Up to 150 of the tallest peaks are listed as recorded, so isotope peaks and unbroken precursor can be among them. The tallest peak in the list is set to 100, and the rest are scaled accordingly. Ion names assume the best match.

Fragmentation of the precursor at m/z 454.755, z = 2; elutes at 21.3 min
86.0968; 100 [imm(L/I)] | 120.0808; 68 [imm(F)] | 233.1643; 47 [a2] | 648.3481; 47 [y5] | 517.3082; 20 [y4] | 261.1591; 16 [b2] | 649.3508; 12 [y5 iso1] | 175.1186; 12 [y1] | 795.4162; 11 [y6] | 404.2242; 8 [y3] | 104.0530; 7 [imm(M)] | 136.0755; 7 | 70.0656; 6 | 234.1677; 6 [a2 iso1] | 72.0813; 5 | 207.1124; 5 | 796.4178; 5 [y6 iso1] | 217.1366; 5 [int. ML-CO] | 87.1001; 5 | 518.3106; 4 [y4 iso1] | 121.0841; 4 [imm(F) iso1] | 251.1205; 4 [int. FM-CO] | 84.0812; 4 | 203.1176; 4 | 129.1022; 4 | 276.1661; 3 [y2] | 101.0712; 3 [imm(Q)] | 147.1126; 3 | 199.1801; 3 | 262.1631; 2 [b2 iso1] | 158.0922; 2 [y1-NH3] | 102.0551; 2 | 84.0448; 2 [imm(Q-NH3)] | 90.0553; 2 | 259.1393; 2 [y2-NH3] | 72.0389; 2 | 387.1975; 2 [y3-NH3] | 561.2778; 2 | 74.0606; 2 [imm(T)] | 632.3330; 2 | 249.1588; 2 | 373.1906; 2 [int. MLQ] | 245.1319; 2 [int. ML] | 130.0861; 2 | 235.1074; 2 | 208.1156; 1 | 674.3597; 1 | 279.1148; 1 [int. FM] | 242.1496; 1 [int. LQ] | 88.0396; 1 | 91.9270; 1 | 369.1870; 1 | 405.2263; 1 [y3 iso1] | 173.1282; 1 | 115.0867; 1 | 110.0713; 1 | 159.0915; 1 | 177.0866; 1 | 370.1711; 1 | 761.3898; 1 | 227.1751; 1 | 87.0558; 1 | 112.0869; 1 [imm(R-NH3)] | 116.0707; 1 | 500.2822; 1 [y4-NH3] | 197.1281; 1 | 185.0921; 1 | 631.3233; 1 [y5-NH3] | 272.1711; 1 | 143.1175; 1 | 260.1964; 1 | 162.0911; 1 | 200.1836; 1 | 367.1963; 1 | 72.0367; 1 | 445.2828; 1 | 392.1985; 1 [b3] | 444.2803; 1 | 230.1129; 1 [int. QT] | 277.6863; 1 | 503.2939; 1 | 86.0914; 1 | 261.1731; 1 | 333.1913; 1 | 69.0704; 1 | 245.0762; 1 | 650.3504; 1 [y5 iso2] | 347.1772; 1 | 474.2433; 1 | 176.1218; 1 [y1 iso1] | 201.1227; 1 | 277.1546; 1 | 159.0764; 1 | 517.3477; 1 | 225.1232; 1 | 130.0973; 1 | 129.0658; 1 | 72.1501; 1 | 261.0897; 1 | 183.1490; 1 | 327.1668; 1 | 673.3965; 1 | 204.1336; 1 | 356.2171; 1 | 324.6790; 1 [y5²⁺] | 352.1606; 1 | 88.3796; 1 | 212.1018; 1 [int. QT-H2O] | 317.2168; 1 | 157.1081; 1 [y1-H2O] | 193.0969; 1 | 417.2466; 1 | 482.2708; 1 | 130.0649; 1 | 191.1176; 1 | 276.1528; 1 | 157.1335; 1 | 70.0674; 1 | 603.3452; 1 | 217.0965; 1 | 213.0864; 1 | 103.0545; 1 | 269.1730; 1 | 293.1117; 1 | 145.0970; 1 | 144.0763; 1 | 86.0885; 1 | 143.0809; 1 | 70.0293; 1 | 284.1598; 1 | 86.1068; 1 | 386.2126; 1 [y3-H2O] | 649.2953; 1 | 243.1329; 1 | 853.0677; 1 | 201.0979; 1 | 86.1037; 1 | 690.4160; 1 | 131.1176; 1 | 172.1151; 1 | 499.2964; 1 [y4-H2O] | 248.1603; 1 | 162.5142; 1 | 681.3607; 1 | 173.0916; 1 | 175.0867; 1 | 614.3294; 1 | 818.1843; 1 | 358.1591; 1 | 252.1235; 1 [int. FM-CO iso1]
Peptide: LFMLQTR (prob. 99%)
Modifications: none
Explained intensity: 79%
Bond coverage: 6 of 6
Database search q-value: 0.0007

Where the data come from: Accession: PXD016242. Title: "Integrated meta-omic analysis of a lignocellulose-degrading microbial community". Recorded for this sample: organism: SEM1b microbial consortium (Ruminiclostridium thermocellum, Coprothermobacter proteolyticus, Methanothermobacter thermautotrophicus and others); material: cells from culture; medium: spruce cellulose medium; time: 18 h. Digestion of the proteins employed trypsin. For these measurements the instrument was Q Exactive and fragmentation was done by HCD.